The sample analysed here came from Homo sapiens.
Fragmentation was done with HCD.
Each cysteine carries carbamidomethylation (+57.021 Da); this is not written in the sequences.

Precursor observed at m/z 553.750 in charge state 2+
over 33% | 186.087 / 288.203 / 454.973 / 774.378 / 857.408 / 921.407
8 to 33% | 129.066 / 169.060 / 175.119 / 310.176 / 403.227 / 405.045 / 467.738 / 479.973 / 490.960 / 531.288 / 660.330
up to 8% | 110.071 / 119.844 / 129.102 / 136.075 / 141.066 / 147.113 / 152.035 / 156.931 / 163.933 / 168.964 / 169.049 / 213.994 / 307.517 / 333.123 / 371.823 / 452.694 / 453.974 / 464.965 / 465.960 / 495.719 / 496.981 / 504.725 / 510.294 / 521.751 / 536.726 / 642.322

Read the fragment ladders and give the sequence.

Precursor: m/z 553.750; charge: 2+; neutral mass: 1105.485 Da.

y series, C-terminal residue first, counted from water plus a proton (19.018):
y1 175.119: +156.101 = R
y2 288.203: +113.084 = L/I
y3 403.227: +115.024 = D
y4 531.288: +128.061 = Q
y5 660.330: +129.042 = E
y6 774.378: +114.048 = N
y7 921.407: +147.029 = M(+15.99)
Gap between the last y ion and the whole peptide (MH+): 185.09 = a gap that may be A + N, or G + Q (this step gives no order)

Starting from a proton (1.007), the b series reads from the N-terminus:
b2 186.087: +185.080 = a gap that may be A + N, or G + Q (this step gives no order)
b3 333.123: +147.036 = M(+15.99)

The steps fix <185.080>M[+15.9949]NEQDLR, where a mass stands for residues that they leave open. Read L as L or I.

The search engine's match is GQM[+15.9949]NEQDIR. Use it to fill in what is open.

GQ accounts for the 185.080 gap (calc. 185.080).
Whole peptide: calculated 1105.482 Da, measured 1105.485.

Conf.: high, 99%
Peak labels: y2 = 288.203, y6 = 774.378, y7 = 921.407, y7-CH4SO = 857.408, b2 = 186.087, y1 = 175.119, b2-NH3 = 169.060, y4 = 531.288, y5 = 660.330, y3 = 403.227, y5-H2O = 642.322, p-CH4SO^2 = 521.751, y7-NH3^2 = 452.694, b3 = 333.123